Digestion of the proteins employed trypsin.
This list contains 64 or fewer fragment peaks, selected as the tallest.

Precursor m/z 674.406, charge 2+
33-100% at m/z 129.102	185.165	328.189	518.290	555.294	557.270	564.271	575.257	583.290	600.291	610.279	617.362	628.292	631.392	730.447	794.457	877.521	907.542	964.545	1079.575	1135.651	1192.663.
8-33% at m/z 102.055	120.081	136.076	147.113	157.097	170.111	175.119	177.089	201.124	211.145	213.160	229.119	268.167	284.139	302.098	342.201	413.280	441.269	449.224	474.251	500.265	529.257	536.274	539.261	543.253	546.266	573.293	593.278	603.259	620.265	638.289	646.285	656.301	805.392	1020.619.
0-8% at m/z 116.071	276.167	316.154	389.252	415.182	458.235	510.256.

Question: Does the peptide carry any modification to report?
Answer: None.

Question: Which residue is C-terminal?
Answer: It is arginine (R).

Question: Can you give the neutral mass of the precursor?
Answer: 1346.797 Da, obtained as 2 × (m/z − 1.00728).

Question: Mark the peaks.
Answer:
175.119  y1 +R
631.392  y5
794.457  y6 +Y
907.542  y7 +L
1020.619  y8 +L
1135.651  y9 +D
213.160  b2 +IV
328.189  b3 +D
441.269  b4 +L
185.165  a2
342.201  int. DLL
120.081  imm. F
136.076  imm. Y

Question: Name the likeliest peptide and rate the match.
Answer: IVDLLYPLFVR
How sure: confident, 99%
Looks chimeric with: GVLDSFLVEITR, 2+, precursor 674.88. Ions: b2 157.097, y2 276.167, y3 389.252, y4 518.290, y5 617.362, y6 730.447, y8 964.545, y9 1079.575, y10 1192.663